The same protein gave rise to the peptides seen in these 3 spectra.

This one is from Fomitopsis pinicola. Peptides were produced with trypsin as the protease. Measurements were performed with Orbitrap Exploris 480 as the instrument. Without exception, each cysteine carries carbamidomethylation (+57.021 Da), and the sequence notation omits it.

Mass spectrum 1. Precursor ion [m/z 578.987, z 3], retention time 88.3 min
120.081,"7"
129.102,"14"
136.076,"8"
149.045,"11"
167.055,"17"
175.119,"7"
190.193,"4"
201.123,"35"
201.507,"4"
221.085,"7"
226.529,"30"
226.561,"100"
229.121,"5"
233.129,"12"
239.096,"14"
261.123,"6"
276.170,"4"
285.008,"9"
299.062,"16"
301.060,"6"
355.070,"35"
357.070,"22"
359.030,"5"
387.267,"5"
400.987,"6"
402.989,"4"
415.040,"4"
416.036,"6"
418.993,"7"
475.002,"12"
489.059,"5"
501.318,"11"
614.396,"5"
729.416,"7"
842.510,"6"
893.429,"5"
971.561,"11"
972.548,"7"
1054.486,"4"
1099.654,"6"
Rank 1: DIPYFKELDINVIR
Confidence: 99%
Close rivals: none
Annotated peaks: 120.081: Imm-F; 136.076: Imm-Y; 175.119: y1; 201.123: a2; 229.121: b2; 387.267: y3; 501.318: y4; 614.396: y5; 729.416: y6; 842.510: y7; 893.429: b7; 971.561: y8; 1099.654: y9

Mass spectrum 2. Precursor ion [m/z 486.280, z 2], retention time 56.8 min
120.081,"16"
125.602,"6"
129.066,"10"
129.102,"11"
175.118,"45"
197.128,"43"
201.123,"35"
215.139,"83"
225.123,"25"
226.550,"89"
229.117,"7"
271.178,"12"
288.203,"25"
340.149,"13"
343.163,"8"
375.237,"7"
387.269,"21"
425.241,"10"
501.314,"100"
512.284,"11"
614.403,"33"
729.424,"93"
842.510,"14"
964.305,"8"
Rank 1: ELDINVIR
Confidence: 99%
Close rivals: none
Annotated peaks: 175.118: y1; 201.123: internal LD-CO; 215.139: a2; 225.123: b2-H2O; 229.117: internal LD; 271.178: y2-NH3; 288.203: y2; 340.149: b3-H2O; 343.163: internal DIN; 387.269: y3; 501.314: y4; 614.403: y5; 729.424: y6; 842.510: y7

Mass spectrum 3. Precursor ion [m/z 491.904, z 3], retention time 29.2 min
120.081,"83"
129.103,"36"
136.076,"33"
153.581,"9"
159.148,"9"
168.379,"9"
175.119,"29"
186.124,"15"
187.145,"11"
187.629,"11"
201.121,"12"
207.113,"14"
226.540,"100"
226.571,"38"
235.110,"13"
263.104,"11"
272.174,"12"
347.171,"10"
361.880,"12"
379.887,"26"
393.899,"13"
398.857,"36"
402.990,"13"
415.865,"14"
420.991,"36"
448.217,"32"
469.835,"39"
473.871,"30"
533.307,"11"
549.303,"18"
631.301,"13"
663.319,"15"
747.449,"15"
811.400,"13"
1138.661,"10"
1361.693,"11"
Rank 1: KGSYLFDSQTGDR
Confidence: 99%
Close rivals: none
Annotated peaks: 120.081: Imm-F; 136.076: Imm-Y; 175.119: y1; 186.124: b2; 347.171: y3; 448.217: y4; 549.303: b5; 811.400: b7

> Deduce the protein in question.
1,3-beta-glucanosyltransferase (FOMPIDRAFT_1054649, S8DNE0, Fomitopsis schrenkii).

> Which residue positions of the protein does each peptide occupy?
KGSYLFDSQTGDR (26-38), DIPYFKELDINVIR (76-89), ELDINVIR (82-89).

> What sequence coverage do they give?
5% (27 of 548 residues).